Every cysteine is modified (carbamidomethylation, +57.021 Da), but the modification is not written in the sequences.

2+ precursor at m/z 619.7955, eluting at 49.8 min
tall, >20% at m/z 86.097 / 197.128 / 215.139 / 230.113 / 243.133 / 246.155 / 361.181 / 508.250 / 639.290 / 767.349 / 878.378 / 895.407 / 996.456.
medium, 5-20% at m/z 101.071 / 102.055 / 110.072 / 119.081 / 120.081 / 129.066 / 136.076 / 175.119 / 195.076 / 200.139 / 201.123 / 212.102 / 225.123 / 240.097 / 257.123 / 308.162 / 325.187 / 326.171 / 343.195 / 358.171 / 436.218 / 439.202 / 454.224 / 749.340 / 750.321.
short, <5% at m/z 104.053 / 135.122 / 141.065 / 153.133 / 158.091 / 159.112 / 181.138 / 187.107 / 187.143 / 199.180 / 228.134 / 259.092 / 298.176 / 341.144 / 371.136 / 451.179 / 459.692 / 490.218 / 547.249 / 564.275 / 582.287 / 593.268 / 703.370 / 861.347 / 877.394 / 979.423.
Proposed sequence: ELTQQMFDAR 0.99
PTMs: none; Chemical formula: C52H83N15O18S; Theoretical neutral mass: 1237.5761 Da; Neutral mass: 1237.576 Da; Stretches of unproven order: E1-L2
Peak assignments: 246.155 is y2, 215.139 is a2, 767.349 is y6, 639.290 is y5, 996.456 is y8, 86.097 is imm. L/I, 508.250 is y4, 895.407 is y7, 230.113 is int(TQ), 243.133 is b2, 878.378 is y7-NH3, 361.181 is y3, 750.321 is y6-NH3, 101.071 is imm. Q, 326.171 is b3-H2O, 225.123 is b2-H2O, 175.119 is y1, 212.102 is int(TQ-H2O), 120.081 is imm. F, 102.055 is a1, 439.202 is y7-H2O^2+, 325.187 is int(LTQ-H2O), 749.340 is y6-H2O, 358.171 is int(TQQ), 343.195 is int(LTQ), 454.224 is b4-H2O, 257.123 is int(QQ), 582.287 is b5-H2O, 490.218 is y8-NH3^2+, 877.394 is y7-H2O, 104.053 is imm. M, 979.423 is y8-NH3, 158.091 is y1-NH3

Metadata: Sample origin: Homo sapiens. Experimental condition: strain: HCA2-hTert; material: primary fibroblasts; genotype: ATG7 knockout; treatment: heavy SILAC labeling (13C6 Arg, 13C6 Lys); time: 6 days of labeling; medium: SILAC MEM with 15% dialyzed FBS; setting: confluent quiescent culture. Which fragmentation method? HCD.